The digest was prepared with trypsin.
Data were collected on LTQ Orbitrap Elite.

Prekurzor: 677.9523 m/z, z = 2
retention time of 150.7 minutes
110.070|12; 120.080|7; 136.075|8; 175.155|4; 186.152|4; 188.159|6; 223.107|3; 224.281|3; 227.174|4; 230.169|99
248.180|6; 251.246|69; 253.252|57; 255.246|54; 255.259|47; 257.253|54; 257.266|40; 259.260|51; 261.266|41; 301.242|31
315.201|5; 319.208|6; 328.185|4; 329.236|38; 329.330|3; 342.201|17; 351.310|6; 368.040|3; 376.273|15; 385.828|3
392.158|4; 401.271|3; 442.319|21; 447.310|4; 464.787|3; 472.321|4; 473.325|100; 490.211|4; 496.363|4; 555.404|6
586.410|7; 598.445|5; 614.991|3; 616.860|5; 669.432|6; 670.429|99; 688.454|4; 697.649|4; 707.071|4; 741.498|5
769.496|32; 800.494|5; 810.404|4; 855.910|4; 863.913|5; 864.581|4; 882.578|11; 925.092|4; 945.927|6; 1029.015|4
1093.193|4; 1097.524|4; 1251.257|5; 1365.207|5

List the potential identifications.
(+229.16)-VLLDVIPK(+229.16)
Assignment confidence: very high

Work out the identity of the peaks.
376.273: y1, 473.325: y2, 586.410: y3, 329.236: b1, 442.319: b2, 555.404: b3, 670.429: b4, 769.496: b5, 882.578: b6, 301.242: a1, 741.498: a5, 328.185: LDV internal, 342.201: LLD internal, 230.169: intact tag

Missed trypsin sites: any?
It has none.

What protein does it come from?
S-methyl-5'-thioadenosine phosphorylase (MGAL_10B008149, A0A8B6EJH7), residues 245 to 252.

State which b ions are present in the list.
b1, b2, b3, b4, b5 and b6.